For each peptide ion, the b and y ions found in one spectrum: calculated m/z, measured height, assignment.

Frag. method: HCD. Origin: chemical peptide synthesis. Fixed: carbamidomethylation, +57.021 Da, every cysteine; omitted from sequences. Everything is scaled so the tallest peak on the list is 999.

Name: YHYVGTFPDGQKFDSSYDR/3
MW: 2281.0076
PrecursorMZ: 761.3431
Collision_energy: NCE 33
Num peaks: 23
175.12 170 y1
290.15 10 y2
301.13 999 b2
464.19 380 b3
509.24 90 y8++
563.26 30 b4
601.78 110 y10++
620.28 10 b5
627.27 320 y5
659.29 30 y11++
707.82 350 y12++
742.30 220 y6
781.35 120 y13++
831.87 30 y14++
860.38 190 y15++
868.40 50 b7
889.37 330 y7
909.92 130 y16++
991.45 140 y17++
1017.46 150 y8
1202.54 130 y10
1317.57 40 y11
1414.62 240 y12

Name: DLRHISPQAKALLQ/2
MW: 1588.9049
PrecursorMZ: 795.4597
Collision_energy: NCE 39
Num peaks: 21
147.08 769 y1
229.12 40 b2
260.16 330 y2
385.22 450 b3
410.23 240 b7++
474.26 539 b8++
478.28 100 y9++
509.78 260 b9++
522.28 300 b4
572.38 50 y5
573.82 240 b10++
609.34 999 b11++
635.36 450 b5
665.88 190 b12++
722.39 739 b6
737.95 20 y13++
819.45 30 b7
947.51 370 b8
1018.54 460 b9
1146.64 150 b10
1217.67 60 b11

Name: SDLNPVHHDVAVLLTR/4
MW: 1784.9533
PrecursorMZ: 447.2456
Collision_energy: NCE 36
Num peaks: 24
175.12 450 y1
195.13 20 y3++
203.07 260 b2
251.67 20 y4++
276.17 519 y2
316.15 170 b3
389.25 999 y3
430.19 100 b4
502.33 739 y4
508.23 290 b9++
512.30 70 y9++
527.25 20 b5
557.77 170 b10++
580.83 40 y10++
593.29 110 b11++
601.40 210 y5
672.44 100 y6
763.37 30 b7
771.51 50 y7
886.54 90 y8
900.43 20 b8
1015.46 70 b9
1023.59 50 y9
1185.56 40 b11

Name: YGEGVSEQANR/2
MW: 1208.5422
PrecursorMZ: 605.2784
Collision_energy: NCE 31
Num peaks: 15
175.12 50 y1
221.09 320 b2
289.16 60 y2
350.13 120 b3
352.67 10 y6++
360.20 110 y3
407.16 130 b4
488.26 170 y4
506.22 40 b5
617.30 160 y5
704.33 999 y6
803.40 140 y7
860.42 450 y8
989.46 110 y9
1046.49 220 y10

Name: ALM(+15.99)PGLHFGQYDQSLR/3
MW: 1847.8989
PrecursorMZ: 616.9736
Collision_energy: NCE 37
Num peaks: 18
175.12 260 y1
185.13 500 b2
288.20 50 y2
332.16 120 b3
375.24 120 y3
503.29 559 y4
618.32 220 y5
625.80 460 y10++
682.34 40 y11++
710.85 90 y12++
759.38 529 y13++
781.38 260 y6
832.90 40 y14++
909.44 140 y7
966.46 999 y8
1113.53 959 y9
1250.59 190 y10
1420.70 50 y12

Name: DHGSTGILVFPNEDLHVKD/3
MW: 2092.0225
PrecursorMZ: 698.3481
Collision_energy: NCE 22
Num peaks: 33
134.04 20 y1
253.09 150 b2
262.14 140 y2
306.18 20 y5++
310.11 10 b3
334.65 20 b7++
361.21 50 y3
391.20 340 b8++
397.15 20 b4
440.73 679 b9++
498.19 20 b5
498.27 40 y4
514.26 210 b10++
533.76 999 y9++
555.22 30 b6
607.30 719 y10++
611.35 30 y5
656.83 110 y11++
668.30 270 b7
684.33 20 b13++
713.37 40 y12++
726.38 40 y6
781.38 549 b8
855.42 20 y7
866.92 80 b16++
880.45 709 b9
916.45 110 b17++
920.98 150 y17++
969.46 80 y8
1027.52 300 b10
1066.52 909 y9
1213.58 220 y10
1312.65 50 y11

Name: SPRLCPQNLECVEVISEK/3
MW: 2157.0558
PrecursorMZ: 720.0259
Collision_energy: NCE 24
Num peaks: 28
147.11 67 y1
363.19 466 y3
420.21 266 b7++
476.27 266 y4
477.23 799 b8++
482.24 200 y8++
533.78 932 b9++
575.34 200 y5
598.30 466 b10++
603.31 67 y10++
614.31 866 b5
660.33 67 y11++
678.31 200 b11++
704.38 666 y6
711.36 333 b6
727.85 133 b12++
772.88 266 y13++
792.37 133 b13++
803.45 400 y7
839.42 266 b7
841.90 133 b14++
953.46 333 b8
963.48 999 y8
1066.55 133 b9
1092.52 932 y9
1195.59 133 b10
1205.61 200 y10
1319.65 200 y11

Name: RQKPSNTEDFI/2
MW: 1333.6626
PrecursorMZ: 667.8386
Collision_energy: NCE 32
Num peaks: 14
132.10 60 y1
279.17 240 y2
285.17 70 b2
406.72 60 b7++
413.26 260 b3
471.24 150 b8++
528.76 999 b9++
602.29 130 b10++
711.39 120 b6
812.44 60 b7
922.42 60 y8
941.48 130 b8
1056.51 320 b9
1203.58 40 b10